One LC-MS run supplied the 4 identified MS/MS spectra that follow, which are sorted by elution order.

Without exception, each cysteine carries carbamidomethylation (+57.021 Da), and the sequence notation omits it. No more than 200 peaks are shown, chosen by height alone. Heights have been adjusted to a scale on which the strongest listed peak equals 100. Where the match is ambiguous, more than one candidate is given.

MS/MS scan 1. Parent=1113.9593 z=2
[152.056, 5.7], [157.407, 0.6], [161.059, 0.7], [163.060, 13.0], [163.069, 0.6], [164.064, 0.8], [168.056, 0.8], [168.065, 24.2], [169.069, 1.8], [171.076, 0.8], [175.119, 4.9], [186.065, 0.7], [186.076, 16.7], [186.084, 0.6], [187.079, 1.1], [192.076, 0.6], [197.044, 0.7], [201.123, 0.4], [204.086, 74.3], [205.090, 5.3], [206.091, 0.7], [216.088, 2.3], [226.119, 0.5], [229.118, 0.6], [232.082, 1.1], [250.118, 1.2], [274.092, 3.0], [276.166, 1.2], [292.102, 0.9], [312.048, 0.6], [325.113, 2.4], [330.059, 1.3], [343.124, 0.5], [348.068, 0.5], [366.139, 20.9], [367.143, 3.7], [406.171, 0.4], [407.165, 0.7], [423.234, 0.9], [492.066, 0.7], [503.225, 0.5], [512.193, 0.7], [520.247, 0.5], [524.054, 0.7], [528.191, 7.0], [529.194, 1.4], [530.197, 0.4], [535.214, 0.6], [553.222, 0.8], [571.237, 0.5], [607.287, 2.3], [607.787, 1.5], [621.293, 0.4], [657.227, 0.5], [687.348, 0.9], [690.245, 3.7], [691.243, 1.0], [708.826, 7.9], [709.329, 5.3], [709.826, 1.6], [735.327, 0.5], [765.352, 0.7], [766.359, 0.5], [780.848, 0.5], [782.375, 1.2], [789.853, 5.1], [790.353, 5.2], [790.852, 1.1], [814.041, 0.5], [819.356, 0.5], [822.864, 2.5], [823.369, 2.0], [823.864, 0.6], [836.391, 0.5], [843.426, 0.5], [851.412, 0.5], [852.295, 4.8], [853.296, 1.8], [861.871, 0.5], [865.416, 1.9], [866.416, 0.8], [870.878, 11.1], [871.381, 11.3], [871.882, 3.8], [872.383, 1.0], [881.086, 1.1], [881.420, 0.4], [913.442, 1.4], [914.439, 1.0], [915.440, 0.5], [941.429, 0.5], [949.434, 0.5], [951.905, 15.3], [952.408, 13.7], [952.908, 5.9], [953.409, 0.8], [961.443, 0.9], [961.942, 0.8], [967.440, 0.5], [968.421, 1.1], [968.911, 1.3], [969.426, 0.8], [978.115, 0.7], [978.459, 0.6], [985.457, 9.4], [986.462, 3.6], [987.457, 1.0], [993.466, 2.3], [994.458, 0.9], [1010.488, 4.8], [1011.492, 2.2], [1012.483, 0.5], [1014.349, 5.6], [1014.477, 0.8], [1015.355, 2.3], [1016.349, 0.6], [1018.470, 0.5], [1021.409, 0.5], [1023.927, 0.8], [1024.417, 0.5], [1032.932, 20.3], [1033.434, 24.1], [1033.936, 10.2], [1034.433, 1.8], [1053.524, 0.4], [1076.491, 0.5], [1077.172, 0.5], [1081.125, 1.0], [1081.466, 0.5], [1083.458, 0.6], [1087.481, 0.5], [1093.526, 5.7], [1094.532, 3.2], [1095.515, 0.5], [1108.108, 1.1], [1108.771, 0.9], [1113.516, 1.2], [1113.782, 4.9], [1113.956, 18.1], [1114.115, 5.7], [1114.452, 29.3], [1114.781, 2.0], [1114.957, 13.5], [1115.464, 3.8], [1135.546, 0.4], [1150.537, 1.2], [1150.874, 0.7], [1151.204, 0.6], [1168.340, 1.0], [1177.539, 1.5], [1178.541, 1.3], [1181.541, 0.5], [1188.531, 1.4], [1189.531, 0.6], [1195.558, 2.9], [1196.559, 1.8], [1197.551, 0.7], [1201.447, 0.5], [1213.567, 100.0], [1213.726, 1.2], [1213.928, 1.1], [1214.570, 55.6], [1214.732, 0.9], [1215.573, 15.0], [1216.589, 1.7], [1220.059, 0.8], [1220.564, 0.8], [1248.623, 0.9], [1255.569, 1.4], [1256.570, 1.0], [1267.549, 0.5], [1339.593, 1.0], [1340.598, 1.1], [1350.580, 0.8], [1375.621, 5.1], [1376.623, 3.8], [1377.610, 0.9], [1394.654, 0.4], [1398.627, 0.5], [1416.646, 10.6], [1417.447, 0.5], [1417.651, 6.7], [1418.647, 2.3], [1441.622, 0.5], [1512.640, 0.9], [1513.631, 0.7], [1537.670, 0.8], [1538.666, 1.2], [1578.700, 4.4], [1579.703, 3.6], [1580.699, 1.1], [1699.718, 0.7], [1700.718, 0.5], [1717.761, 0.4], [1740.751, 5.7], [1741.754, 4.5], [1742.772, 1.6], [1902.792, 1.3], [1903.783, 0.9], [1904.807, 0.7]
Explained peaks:
mz,ion
175.119,y1 +R
276.166,y2 +T
782.375,y7
168.065,HexNAc-2H2O
186.076,HexNAc-H2O
204.086,HexNAc
366.139,HexHexNAc
528.191,Hex2HexNAc
607.287,Y1++
708.826,Y2++
789.853,Y3++
870.878,Y4++
951.905,Y5++
1010.488,Y0
1213.567,Y1
1416.646,Y2
1578.700,Y3
1740.751,Y4
1902.792,Y5
1113.956,p++
169.069,HexNAc-2H2O iso1
187.079,HexNAc-H2O iso1
205.090,HexNAc iso1
206.091,HexNAc iso2
367.143,HexHexNAc iso1
529.194,Hex2HexNAc iso1
530.197,Hex2HexNAc iso2
607.787,Y1++ iso1
709.329,Y2++ iso1
709.826,Y2++ iso2
790.353,Y3++ iso1
790.852,Y3++ iso2
871.381,Y4++ iso1
871.882,Y4++ iso2
872.383,Y4++ iso3
952.408,Y5++ iso1
952.908,Y5++ iso2
953.409,Y5++ iso3
1011.492,Y0 iso1
1114.452,p++ iso1
1114.957,p++ iso2
1115.464,p++ iso3
1214.570,Y1 iso1
1215.573,Y1 iso2
1417.651,Y2 iso1
1418.647,Y2 iso2
1579.703,Y3 iso1
1580.699,Y3 iso2
1741.754,Y4 iso1
1742.772,Y4 iso2
1903.783,Y5 iso1
Sequence: LDGSTN[Glycan:HexNAc2Hex5]FTR 0.90

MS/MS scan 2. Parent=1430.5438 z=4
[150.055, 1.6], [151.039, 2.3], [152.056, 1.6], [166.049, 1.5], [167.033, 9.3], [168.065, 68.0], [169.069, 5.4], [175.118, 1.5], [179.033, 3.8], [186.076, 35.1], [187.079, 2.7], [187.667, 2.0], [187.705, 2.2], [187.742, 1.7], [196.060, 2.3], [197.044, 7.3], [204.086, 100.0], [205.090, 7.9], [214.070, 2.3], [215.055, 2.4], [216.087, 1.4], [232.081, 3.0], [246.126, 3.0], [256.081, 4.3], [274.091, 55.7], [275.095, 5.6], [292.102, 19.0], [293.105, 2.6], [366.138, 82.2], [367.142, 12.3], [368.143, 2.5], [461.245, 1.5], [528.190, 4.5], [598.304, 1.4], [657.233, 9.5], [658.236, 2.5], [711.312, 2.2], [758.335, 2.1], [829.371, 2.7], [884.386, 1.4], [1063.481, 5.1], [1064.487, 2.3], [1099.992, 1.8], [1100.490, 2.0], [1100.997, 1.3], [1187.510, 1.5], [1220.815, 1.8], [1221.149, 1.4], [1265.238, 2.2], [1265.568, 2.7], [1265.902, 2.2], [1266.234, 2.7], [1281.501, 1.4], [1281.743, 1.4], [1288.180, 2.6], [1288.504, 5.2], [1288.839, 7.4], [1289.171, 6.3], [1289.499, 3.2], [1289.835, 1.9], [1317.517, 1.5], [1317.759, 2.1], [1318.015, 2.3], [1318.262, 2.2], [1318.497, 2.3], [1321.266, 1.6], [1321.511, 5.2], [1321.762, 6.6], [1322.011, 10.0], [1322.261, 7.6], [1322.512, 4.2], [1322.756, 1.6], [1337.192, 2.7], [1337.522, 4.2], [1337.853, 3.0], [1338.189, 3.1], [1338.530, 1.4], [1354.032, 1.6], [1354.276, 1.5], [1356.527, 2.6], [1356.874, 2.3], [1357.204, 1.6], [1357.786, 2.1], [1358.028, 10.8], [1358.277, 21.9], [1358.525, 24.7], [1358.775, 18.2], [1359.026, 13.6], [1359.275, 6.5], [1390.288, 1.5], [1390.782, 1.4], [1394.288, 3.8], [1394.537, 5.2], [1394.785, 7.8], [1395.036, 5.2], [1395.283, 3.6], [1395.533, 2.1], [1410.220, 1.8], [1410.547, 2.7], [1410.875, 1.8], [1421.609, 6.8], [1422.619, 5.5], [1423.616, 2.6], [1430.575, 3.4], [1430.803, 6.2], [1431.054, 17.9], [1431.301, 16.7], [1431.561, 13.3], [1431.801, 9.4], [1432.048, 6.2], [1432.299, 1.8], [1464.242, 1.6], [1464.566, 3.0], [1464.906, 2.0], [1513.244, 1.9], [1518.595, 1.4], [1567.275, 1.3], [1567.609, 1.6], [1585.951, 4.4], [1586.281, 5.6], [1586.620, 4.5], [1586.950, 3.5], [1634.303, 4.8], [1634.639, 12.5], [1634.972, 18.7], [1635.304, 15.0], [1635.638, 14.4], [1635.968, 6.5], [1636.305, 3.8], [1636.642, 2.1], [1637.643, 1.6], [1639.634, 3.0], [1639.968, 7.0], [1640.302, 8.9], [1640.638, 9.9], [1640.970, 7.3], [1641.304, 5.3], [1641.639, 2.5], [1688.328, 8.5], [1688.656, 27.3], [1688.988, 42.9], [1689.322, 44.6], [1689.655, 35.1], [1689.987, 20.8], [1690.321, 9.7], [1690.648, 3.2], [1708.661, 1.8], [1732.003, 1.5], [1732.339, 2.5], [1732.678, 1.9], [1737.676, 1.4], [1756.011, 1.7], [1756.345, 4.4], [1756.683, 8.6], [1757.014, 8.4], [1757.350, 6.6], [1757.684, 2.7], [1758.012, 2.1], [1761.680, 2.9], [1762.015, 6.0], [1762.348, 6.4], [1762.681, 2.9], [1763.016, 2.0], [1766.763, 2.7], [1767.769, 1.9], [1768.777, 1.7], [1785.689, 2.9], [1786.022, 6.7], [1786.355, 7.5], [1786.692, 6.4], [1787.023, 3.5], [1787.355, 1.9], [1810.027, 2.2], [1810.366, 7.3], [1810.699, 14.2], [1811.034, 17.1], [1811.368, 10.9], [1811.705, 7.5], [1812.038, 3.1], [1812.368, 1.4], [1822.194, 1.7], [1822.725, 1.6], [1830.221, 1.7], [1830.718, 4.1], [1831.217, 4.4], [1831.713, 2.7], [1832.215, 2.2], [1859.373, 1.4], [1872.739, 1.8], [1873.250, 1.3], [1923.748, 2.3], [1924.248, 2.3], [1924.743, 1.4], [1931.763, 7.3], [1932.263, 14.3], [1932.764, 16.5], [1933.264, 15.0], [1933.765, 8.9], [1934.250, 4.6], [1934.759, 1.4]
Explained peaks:
mz,ion
175.118,y1 +R
461.245,y4 +TQG
598.304,y5 +H
758.335,y6 +C
829.371,y7 +A
1063.481,y9 +PH
1421.609,y12 +PTC
711.312,y12++
1766.763,y15 +CGK
246.126,a2
168.065,HexNAc-2H2O
186.076,HexNAc-H2O
204.086,HexNAc
274.091,NeuAc-H2O
292.102,NeuAc
366.138,HexHexNAc
528.190,Hex2HexNAc
657.233,HexHexNAcNeuAc
1288.180,Y1+++
1830.221,Y0++
1931.763,Y1++
169.069,HexNAc-2H2O iso1
187.079,HexNAc-H2O iso1
205.090,HexNAc iso1
275.095,NeuAc-H2O iso1
293.105,NeuAc iso1
367.142,HexHexNAc iso1
368.143,HexHexNAc iso2
658.236,HexHexNAcNeuAc iso1
1064.487,y9 iso1
1288.504,Y1+++ iso1
1288.839,Y1+++ iso2
1289.171,Y1+++ iso3
1422.619,y12 iso1
1423.616,y12 iso2
1767.769,y15 iso1
1768.777,y15 iso2
1830.718,Y0++ iso1
1831.217,Y0++ iso2
1831.713,Y0++ iso3
1932.263,Y1++ iso1
1932.764,Y1++ iso2
1933.264,Y1++ iso3
Sequence: CINGTCYCEEGFTGEDCGKPTCPHACHTQGR with an N-glycan of about 2060 Da, composition not settled 0.90

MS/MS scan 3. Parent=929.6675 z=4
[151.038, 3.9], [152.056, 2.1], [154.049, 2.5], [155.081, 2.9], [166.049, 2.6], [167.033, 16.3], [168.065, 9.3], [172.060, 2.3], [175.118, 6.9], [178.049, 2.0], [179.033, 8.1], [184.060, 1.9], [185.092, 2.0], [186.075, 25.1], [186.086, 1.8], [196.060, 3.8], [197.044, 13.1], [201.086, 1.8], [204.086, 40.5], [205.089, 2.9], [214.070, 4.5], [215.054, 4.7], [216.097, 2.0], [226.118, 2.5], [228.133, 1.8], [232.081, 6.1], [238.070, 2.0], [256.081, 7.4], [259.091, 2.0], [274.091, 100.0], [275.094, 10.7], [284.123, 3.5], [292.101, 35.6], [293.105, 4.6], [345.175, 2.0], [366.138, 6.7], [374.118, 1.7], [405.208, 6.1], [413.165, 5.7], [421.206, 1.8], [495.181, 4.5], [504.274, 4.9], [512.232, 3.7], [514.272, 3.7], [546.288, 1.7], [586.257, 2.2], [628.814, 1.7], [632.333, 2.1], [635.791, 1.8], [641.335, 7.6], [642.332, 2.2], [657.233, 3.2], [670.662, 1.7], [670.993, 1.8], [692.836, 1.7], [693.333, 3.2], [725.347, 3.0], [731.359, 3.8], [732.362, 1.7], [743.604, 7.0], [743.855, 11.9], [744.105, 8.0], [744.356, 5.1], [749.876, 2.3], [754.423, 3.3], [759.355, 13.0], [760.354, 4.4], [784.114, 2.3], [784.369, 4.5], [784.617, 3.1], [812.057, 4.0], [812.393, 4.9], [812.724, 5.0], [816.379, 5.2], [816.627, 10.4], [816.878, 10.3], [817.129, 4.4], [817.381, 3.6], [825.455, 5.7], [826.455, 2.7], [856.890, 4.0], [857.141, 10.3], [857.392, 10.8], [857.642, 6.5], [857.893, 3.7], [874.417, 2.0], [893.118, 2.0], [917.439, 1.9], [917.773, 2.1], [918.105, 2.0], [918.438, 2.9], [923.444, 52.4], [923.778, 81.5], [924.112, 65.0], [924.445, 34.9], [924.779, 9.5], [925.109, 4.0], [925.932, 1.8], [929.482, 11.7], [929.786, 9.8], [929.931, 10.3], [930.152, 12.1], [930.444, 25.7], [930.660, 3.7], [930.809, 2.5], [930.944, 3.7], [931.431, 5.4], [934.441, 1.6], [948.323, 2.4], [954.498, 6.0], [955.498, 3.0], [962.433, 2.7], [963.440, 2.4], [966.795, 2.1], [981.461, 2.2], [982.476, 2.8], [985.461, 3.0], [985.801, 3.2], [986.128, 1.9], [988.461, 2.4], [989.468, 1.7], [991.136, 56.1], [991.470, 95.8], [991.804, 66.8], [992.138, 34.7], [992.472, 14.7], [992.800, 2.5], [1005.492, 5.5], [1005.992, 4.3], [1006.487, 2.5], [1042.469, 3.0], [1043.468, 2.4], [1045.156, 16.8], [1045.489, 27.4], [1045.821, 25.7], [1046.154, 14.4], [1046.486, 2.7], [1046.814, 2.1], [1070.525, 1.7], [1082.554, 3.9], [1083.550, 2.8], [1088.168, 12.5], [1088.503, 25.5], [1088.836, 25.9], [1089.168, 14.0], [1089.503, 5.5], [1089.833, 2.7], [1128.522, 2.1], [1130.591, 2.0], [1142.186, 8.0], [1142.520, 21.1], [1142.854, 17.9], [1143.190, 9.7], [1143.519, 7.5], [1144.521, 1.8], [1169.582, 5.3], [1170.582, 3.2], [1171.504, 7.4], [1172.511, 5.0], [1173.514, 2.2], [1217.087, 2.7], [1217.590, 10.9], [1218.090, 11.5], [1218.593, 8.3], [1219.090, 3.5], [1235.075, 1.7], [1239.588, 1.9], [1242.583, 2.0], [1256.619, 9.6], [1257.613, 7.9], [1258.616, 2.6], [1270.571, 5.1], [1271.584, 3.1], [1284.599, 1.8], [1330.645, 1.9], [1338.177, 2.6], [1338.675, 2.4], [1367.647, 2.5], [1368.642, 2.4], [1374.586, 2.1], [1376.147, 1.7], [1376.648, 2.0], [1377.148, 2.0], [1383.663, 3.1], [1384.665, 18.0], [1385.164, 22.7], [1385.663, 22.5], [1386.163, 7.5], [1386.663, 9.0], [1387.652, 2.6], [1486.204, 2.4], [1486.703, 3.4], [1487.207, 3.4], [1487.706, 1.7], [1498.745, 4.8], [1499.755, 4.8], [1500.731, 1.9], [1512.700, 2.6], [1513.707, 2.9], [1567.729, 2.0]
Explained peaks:
mz,ion
175.118,y1 +R
405.208,y3 +TE
504.274,y4 +V
641.335,y5 +H
754.423,y6 +L
825.455,y7 +A
954.498,y8 +E
1082.554,y9 +Q
1169.582,y10 +S
1256.619,y11 +S
693.333,y12++ +E
1498.745,y13 +L
749.876,y13++
1005.492,y18++
759.355,b8
1042.469,b11 +PGE
1171.504,b12 +E
586.257,b12++
1270.571,b13 +V
1383.663,b14 +L
1512.700,b15 +E
1367.647,y12-H2O
731.359,a8
1143.519,a12
1242.583,a13
168.065,HexNAc-2H2O
186.075,HexNAc-H2O
204.086,HexNAc
274.091,NeuAc-H2O
292.101,NeuAc
366.138,HexHexNAc
657.233,HexHexNAcNeuAc
743.604,Y1++++
923.444,Y0+++
991.136,Y1+++
1384.665,Y0++
1486.204,Y1++
155.081,PG internal
186.086,QG internal
201.086,EA internal
216.097,SQ internal
259.091,EE internal
284.123,PGE internal
413.165,PGEE internal
512.232,PGEEV internal
205.089,HexNAc iso1
275.094,NeuAc-H2O iso1
293.105,NeuAc iso1
732.362,a8 iso1
743.855,Y1++++ iso1
744.105,Y1++++ iso2
744.356,Y1++++ iso3
760.354,b8 iso1
826.455,y7 iso1
923.778,Y0+++ iso1
924.112,Y0+++ iso2
924.445,Y0+++ iso3
955.498,y8 iso1
991.470,Y1+++ iso1
991.804,Y1+++ iso2
992.138,Y1+++ iso3
1005.992,y18++ iso1
1006.487,y18++ iso2
1043.468,b11 iso1
1083.550,y9 iso1
1144.521,a12 iso1
1170.582,y10 iso1
1172.511,b12 iso1
1173.514,b12 iso2
1257.613,y11 iso1
1258.616,y11 iso2
1271.584,b13 iso1
1368.642,y12-H2O iso1
1385.164,Y0++ iso1
1385.663,Y0++ iso2
1386.163,Y0++ iso3
1486.703,Y1++ iso1
1487.207,Y1++ iso2
1487.706,Y1++ iso3
1499.755,y13 iso1
1513.707,b15 iso1
Sequence: GQGRGTAMPGEEVLESSQEALHVTER and O-linked sugar of composition HexNAc1Hex1NeuAc2 (+947.323 Da), position not fixed by the fragments 0.90

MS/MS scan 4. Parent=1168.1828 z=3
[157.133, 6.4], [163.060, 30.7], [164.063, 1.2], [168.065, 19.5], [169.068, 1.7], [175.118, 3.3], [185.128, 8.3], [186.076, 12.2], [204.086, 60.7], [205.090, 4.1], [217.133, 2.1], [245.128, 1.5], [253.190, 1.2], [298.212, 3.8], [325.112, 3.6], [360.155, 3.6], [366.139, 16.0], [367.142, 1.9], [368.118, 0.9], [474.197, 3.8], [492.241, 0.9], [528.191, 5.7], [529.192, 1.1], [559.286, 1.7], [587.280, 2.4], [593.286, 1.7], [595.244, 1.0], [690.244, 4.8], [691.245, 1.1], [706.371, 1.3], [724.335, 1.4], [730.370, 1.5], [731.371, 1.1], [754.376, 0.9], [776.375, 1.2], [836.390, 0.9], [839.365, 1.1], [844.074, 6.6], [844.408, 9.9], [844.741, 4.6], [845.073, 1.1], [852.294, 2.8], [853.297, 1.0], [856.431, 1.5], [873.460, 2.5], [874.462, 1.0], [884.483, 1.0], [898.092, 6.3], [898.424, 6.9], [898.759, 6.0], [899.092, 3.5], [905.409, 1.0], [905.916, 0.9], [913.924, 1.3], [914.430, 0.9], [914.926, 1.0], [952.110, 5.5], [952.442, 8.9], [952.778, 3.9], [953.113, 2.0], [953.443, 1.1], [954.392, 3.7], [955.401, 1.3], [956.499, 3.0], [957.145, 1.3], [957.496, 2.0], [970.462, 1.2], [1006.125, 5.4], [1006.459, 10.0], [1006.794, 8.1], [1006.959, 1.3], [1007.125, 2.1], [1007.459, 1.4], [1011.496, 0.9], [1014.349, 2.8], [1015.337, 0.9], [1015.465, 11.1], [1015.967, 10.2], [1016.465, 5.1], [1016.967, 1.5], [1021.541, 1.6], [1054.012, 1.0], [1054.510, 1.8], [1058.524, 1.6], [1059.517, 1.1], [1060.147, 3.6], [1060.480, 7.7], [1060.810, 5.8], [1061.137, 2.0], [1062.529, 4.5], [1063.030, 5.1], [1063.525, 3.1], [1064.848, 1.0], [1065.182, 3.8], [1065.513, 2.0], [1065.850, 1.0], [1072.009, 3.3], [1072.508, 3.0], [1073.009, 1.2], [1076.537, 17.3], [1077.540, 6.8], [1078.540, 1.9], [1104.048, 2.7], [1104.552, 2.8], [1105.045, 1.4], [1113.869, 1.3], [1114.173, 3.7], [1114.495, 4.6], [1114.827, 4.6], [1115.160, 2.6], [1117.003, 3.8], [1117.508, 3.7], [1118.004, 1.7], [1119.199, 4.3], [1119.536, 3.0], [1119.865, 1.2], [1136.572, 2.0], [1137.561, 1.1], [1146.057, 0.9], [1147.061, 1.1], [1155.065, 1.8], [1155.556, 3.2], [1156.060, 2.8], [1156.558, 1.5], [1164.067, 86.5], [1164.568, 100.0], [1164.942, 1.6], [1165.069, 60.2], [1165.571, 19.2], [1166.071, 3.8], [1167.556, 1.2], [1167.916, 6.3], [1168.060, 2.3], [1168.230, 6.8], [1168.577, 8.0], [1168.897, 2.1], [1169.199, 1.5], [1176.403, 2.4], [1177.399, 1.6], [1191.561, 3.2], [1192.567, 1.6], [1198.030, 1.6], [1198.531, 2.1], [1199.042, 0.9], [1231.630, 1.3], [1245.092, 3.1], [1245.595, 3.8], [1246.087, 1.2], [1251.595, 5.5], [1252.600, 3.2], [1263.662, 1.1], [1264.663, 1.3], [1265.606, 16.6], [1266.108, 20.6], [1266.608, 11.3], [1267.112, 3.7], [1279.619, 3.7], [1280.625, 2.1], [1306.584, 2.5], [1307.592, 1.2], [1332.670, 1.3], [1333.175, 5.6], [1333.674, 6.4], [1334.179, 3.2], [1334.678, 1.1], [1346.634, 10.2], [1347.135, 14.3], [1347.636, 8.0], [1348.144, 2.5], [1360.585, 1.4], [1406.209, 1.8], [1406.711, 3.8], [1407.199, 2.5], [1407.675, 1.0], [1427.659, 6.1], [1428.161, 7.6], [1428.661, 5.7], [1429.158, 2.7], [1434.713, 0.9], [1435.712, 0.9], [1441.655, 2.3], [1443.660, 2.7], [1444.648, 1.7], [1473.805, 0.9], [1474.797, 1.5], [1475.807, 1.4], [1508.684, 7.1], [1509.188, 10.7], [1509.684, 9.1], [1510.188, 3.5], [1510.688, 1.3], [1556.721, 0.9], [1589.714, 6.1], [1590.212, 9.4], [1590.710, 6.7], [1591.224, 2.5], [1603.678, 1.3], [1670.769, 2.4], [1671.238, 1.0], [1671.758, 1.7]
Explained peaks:
mz,ion
175.118,y1 +R
873.460,y7
913.924,y15++
970.462,y16++ +L
185.128,b2 +AL
298.212,b3 +L
884.483,b8
1021.541,b9 +H
1136.572,b10 +D
1251.595,b11 +D
1508.684,b13 +PC
856.431,y7-NH3
905.409,y15-NH3++
754.376,b7-NH3
157.133,a2
168.065,HexNAc-2H2O
186.076,HexNAc-H2O
204.086,HexNAc
366.139,HexHexNAc
528.191,Hex2HexNAc
776.375,Y1+++
844.074,Y2+++
898.092,Y3+++
952.110,Y4+++
1006.125,Y5+++
1062.529,Y0++
1164.067,Y1++
1265.606,Y2++
1346.634,Y3++
1427.659,Y4++
217.133,PF-CO internal
245.128,PF internal
360.155,PFD internal
368.118,HDD internal
474.197,PFDN internal
587.280,PFDNL internal
724.335,PFDNLH internal
169.068,HexNAc-2H2O iso1
205.090,HexNAc iso1
367.142,HexHexNAc iso1
529.192,Hex2HexNAc iso1
844.408,Y2+++ iso1
844.741,Y2+++ iso2
845.073,Y2+++ iso3
874.462,y7 iso1
898.424,Y3+++ iso1
898.759,Y3+++ iso2
899.092,Y3+++ iso3
905.916,y15-NH3++ iso1
914.430,y15++ iso1
914.926,y15++ iso2
952.442,Y4+++ iso1
952.778,Y4+++ iso2
953.113,Y4+++ iso3
1006.459,Y5+++ iso1
1006.794,Y5+++ iso2
1007.125,Y5+++ iso3
1063.030,Y0++ iso1
1063.525,Y0++ iso2
1164.568,Y1++ iso1
1165.069,Y1++ iso2
1165.571,Y1++ iso3
1252.600,b11 iso1
1266.108,Y2++ iso1
1266.608,Y2++ iso2
1267.112,Y2++ iso3
1347.135,Y3++ iso1
1347.636,Y3++ iso2
1348.144,Y3++ iso3
1428.161,Y4++ iso1
1428.661,Y4++ iso2
1429.158,Y4++ iso3
1509.684,b13 iso1
1510.688,b13 iso2
Sequence: ALLPFDNLHDDPCLLTN[Glycan:HexNAc2Hex6]R 0.90

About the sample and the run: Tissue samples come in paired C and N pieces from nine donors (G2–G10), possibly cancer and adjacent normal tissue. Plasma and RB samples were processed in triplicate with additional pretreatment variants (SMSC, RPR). Proteolysis: trypsin. Frag. method: HCD.